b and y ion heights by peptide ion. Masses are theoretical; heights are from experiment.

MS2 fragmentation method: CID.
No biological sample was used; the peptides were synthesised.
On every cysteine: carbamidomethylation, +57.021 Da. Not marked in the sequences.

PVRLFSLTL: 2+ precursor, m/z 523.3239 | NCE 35
productMz:197.128 intensity:2 ann:b2
productMz:233.150 intensity:42 ann:y2
productMz:307.195 intensity:1 ann:b5++
productMz:346.234 intensity:2 ann:y3
productMz:350.711 intensity:4 ann:b6++
productMz:353.230 intensity:9 ann:b3
productMz:407.253 intensity:14 ann:b7++
productMz:433.266 intensity:5 ann:y4
productMz:457.777 intensity:100 ann:b8++
productMz:466.314 intensity:6 ann:b4
productMz:474.797 intensity:1 ann:y8++
productMz:580.334 intensity:2 ann:y5
productMz:613.382 intensity:27 ann:b5
productMz:693.418 intensity:3 ann:y6
productMz:700.414 intensity:11 ann:b6
productMz:813.498 intensity:77 ann:b7
productMz:849.519 intensity:7 ann:y7
productMz:914.546 intensity:19 ann:b8
productMz:948.588 intensity:1 ann:y8

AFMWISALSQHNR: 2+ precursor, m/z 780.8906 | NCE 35
productMz:219.113 intensity:1 ann:b2
productMz:289.162 intensity:6 ann:y2
productMz:350.153 intensity:10 ann:b3
productMz:413.220 intensity:1 ann:y7++
productMz:426.221 intensity:14 ann:y3
productMz:456.736 intensity:3 ann:y8++
productMz:513.278 intensity:5 ann:y9++
productMz:536.233 intensity:23 ann:b4
productMz:554.279 intensity:15 ann:y4
productMz:606.318 intensity:29 ann:y10++
productMz:641.311 intensity:57 ann:y5
productMz:649.317 intensity:15 ann:b5
productMz:671.838 intensity:35 ann:y11++
productMz:693.835 intensity:1 ann:b12++
productMz:736.349 intensity:7 ann:b6
productMz:745.372 intensity:8 ann:y12++
productMz:754.395 intensity:35 ann:y6
productMz:807.386 intensity:8 ann:b7
productMz:825.433 intensity:30 ann:y7
productMz:912.465 intensity:100 ann:y8
productMz:920.470 intensity:10 ann:b8
productMz:1007.502 intensity:4 ann:b9
productMz:1025.549 intensity:37 ann:y9
productMz:1135.560 intensity:3 ann:b10
productMz:1211.628 intensity:10 ann:y10
productMz:1272.619 intensity:8 ann:b11
productMz:1342.668 intensity:3 ann:y11
productMz:1386.662 intensity:4 ann:b12

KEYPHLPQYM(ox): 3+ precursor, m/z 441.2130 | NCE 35
productMz:166.053 intensity:21 ann:y1
productMz:211.108 intensity:1 ann:b3++
productMz:258.145 intensity:1 ann:b2
productMz:328.164 intensity:4 ann:b5++
productMz:329.117 intensity:47 ann:y2
productMz:384.706 intensity:8 ann:b6++
productMz:402.689 intensity:1 ann:y6++
productMz:433.232 intensity:3 ann:b7++
productMz:451.215 intensity:1 ann:y7++
productMz:457.175 intensity:1 ann:y3
productMz:497.261 intensity:82 ann:b8++
productMz:518.261 intensity:1 ann:b4
productMz:532.747 intensity:2 ann:y8++
productMz:554.228 intensity:4 ann:y4
productMz:578.793 intensity:100 ann:b9++
productMz:597.268 intensity:3 ann:y9++
productMz:655.320 intensity:2 ann:b5
productMz:667.312 intensity:1 ann:y5
productMz:768.404 intensity:3 ann:b6
productMz:804.371 intensity:1 ann:y6
productMz:865.457 intensity:1 ann:b7
productMz:901.424 intensity:1 ann:y7
productMz:993.515 intensity:1 ann:b8

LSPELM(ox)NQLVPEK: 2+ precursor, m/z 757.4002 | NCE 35
productMz:276.155 intensity:1 ann:y2
productMz:298.176 intensity:1 ann:b3
productMz:357.213 intensity:1 ann:y6++
productMz:373.208 intensity:62 ann:y3
productMz:414.235 intensity:1 ann:y7++
productMz:427.219 intensity:1 ann:b4
productMz:472.277 intensity:7 ann:y4
productMz:540.303 intensity:1 ann:b5
productMz:544.294 intensity:1 ann:y9++
productMz:585.361 intensity:3 ann:y5
productMz:657.342 intensity:100 ann:y11++
productMz:687.338 intensity:2 ann:b6
productMz:700.858 intensity:3 ann:y12++
productMz:713.419 intensity:2 ann:y6
productMz:801.381 intensity:1 ann:b7
productMz:827.462 intensity:3 ann:y7
productMz:929.440 intensity:1 ann:b8
productMz:974.498 intensity:4 ann:y8
productMz:1042.524 intensity:6 ann:b9
productMz:1087.582 intensity:2 ann:y9
productMz:1141.592 intensity:86 ann:b10
productMz:1216.624 intensity:1 ann:y10
productMz:1238.645 intensity:1 ann:b11
productMz:1313.677 intensity:1 ann:y11
productMz:1367.688 intensity:2 ann:b12

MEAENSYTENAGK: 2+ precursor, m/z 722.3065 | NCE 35
productMz:204.134 intensity:1 ann:y2
productMz:261.090 intensity:28 ann:b2
productMz:275.171 intensity:7 ann:y3
productMz:332.127 intensity:24 ann:b3
productMz:389.214 intensity:17 ann:y4
productMz:461.170 intensity:22 ann:b4
productMz:492.225 intensity:2 ann:y9++
productMz:518.257 intensity:25 ann:y5
productMz:556.746 intensity:1 ann:y10++
productMz:575.213 intensity:20 ann:b5
productMz:592.265 intensity:29 ann:y11++
productMz:619.305 intensity:67 ann:y6
productMz:656.786 intensity:11 ann:y12++
productMz:662.245 intensity:16 ann:b6
productMz:782.368 intensity:68 ann:y7
productMz:825.308 intensity:13 ann:b7
productMz:869.400 intensity:69 ann:y8
productMz:926.356 intensity:6 ann:b8
productMz:983.443 intensity:86 ann:y9
productMz:1055.399 intensity:7 ann:b9
productMz:1112.485 intensity:41 ann:y10
productMz:1169.442 intensity:7 ann:b10
productMz:1183.523 intensity:100 ann:y11
productMz:1240.479 intensity:16 ann:b11
productMz:1297.500 intensity:4 ann:b12
productMz:1312.565 intensity:5 ann:y12

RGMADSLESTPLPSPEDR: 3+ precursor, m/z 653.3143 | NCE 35
productMz:214.130 intensity:1 ann:b2
productMz:258.624 intensity:1 ann:y4++
productMz:266.121 intensity:1 ann:b5++
productMz:290.146 intensity:1 ann:y2
productMz:302.140 intensity:1 ann:y5++
productMz:345.170 intensity:1 ann:b3
productMz:350.667 intensity:26 ann:y6++
productMz:366.179 intensity:1 ann:b7++
productMz:416.207 intensity:1 ann:b4
productMz:419.188 intensity:1 ann:y3
productMz:430.700 intensity:9 ann:b8++
productMz:455.735 intensity:58 ann:y8++
productMz:474.216 intensity:3 ann:b9++
productMz:516.241 intensity:100 ann:y4
productMz:524.740 intensity:12 ann:b10++
productMz:531.234 intensity:2 ann:b5
productMz:549.775 intensity:5 ann:y10++
productMz:573.266 intensity:6 ann:b11++
productMz:603.273 intensity:2 ann:y5
productMz:614.296 intensity:2 ann:y11++
productMz:618.266 intensity:2 ann:b6
productMz:629.808 intensity:40 ann:b12++
productMz:670.838 intensity:1 ann:y12++
productMz:678.335 intensity:1 ann:b13++
productMz:700.326 intensity:51 ann:y6
productMz:714.354 intensity:1 ann:y13++
productMz:721.851 intensity:5 ann:b14++
productMz:731.350 intensity:4 ann:b7
productMz:770.377 intensity:2 ann:b15++
productMz:771.868 intensity:1 ann:y14++
productMz:807.386 intensity:1 ann:y15++
productMz:813.410 intensity:3 ann:y7
productMz:834.898 intensity:2 ann:b16++
productMz:860.393 intensity:7 ann:b8
productMz:872.907 intensity:1 ann:y16++
productMz:892.412 intensity:2 ann:b17++
productMz:901.417 intensity:1 ann:y17++
productMz:910.463 intensity:86 ann:y8
productMz:947.425 intensity:2 ann:b9
productMz:1011.511 intensity:1 ann:y9
productMz:1048.473 intensity:25 ann:b10
productMz:1098.543 intensity:1 ann:y10
productMz:1145.526 intensity:1 ann:b11
productMz:1258.610 intensity:7 ann:b12
productMz:1442.694 intensity:1 ann:b14

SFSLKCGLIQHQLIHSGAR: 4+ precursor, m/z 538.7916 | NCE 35
productMz:175.119 intensity:1 ann:y1
productMz:176.428 intensity:1 ann:y5+++
productMz:214.122 intensity:1 ann:y6+++
productMz:235.108 intensity:5 ann:b2
productMz:246.156 intensity:1 ann:y2
productMz:264.138 intensity:3 ann:y5++
productMz:282.163 intensity:1 ann:b5++
productMz:294.503 intensity:1 ann:y8+++
productMz:303.178 intensity:3 ann:y3
productMz:320.680 intensity:1 ann:y6++
productMz:322.140 intensity:3 ann:b3
productMz:340.190 intensity:3 ann:y9+++
productMz:362.178 intensity:2 ann:b6++
productMz:377.222 intensity:8 ann:y7++
productMz:390.210 intensity:13 ann:y4
productMz:420.570 intensity:5 ann:y11+++
productMz:435.224 intensity:4 ann:b4
productMz:441.251 intensity:4 ann:y8++
productMz:447.231 intensity:5 ann:b8++
productMz:458.265 intensity:3 ann:y12+++
productMz:467.243 intensity:5 ann:b12+++
productMz:509.781 intensity:34 ann:y9++
productMz:527.268 intensity:25 ann:y5
productMz:530.616 intensity:36 ann:y14+++
productMz:542.633 intensity:1 ann:b14+++
productMz:563.319 intensity:3 ann:b5
productMz:567.802 intensity:5 ann:b10++
productMz:573.314 intensity:19 ann:y15+++
productMz:573.810 intensity:19 ann:y10++
productMz:588.319 intensity:10 ann:b15+++
productMz:611.009 intensity:15 ann:y16+++
productMz:617.330 intensity:6 ann:b16+++
productMz:630.352 intensity:11 ann:y11++
productMz:636.332 intensity:7 ann:b11++
productMz:636.337 intensity:7 ann:b17+++
productMz:640.020 intensity:100 ann:y17+++
productMz:640.353 intensity:100 ann:y6
productMz:686.894 intensity:5 ann:y12++
productMz:700.361 intensity:8 ann:b12++
productMz:715.405 intensity:9 ann:y13++
productMz:723.349 intensity:2 ann:b6
productMz:753.437 intensity:4 ann:y7
productMz:780.371 intensity:3 ann:b7
productMz:795.420 intensity:7 ann:y14++
productMz:813.445 intensity:10 ann:b14++
productMz:859.468 intensity:3 ann:y15++
productMz:881.495 intensity:2 ann:y8
productMz:893.455 intensity:7 ann:b8
productMz:925.491 intensity:1 ann:b16++
productMz:954.001 intensity:1 ann:b17++
productMz:959.526 intensity:1 ann:y17++
productMz:1006.539 intensity:3 ann:b9
productMz:1018.554 intensity:1 ann:y9
productMz:1134.598 intensity:1 ann:b10
productMz:1259.697 intensity:1 ann:y11
productMz:1271.656 intensity:1 ann:b11

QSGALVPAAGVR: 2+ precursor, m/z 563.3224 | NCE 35
productMz:175.119 intensity:1 ann:y1
productMz:216.098 intensity:4 ann:b2
productMz:273.119 intensity:2 ann:b3
productMz:274.187 intensity:1 ann:y2
productMz:285.672 intensity:1 ann:y6++
productMz:331.209 intensity:2 ann:y3
productMz:335.206 intensity:2 ann:y7++
productMz:344.156 intensity:6 ann:b4
productMz:402.246 intensity:2 ann:y4
productMz:427.266 intensity:1 ann:y9++
productMz:455.777 intensity:1 ann:y10++
productMz:457.241 intensity:8 ann:b5
productMz:473.283 intensity:1 ann:y5
productMz:499.293 intensity:3 ann:y11++
productMz:556.309 intensity:14 ann:b6
productMz:570.336 intensity:100 ann:y6
productMz:653.362 intensity:1 ann:b7
productMz:669.404 intensity:29 ann:y7
productMz:724.399 intensity:1 ann:b8
productMz:782.488 intensity:16 ann:y8
productMz:795.436 intensity:1 ann:b9
productMz:852.457 intensity:1 ann:b10
productMz:853.525 intensity:2 ann:y9
productMz:910.547 intensity:8 ann:y10
productMz:951.526 intensity:1 ann:b11
productMz:997.579 intensity:1 ann:y11

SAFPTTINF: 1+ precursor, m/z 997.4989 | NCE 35
productMz:280.129 intensity:1 ann:y2
productMz:306.145 intensity:1 ann:b3
productMz:393.213 intensity:1 ann:y3
productMz:403.198 intensity:1 ann:b4
productMz:494.261 intensity:2 ann:y4
productMz:504.245 intensity:2 ann:b5
productMz:595.309 intensity:1 ann:y5
productMz:605.293 intensity:11 ann:b6
productMz:692.361 intensity:100 ann:y6
productMz:718.377 intensity:53 ann:b7
productMz:832.420 intensity:15 ann:b8
productMz:839.430 intensity:40 ann:y7
productMz:910.467 intensity:1 ann:y8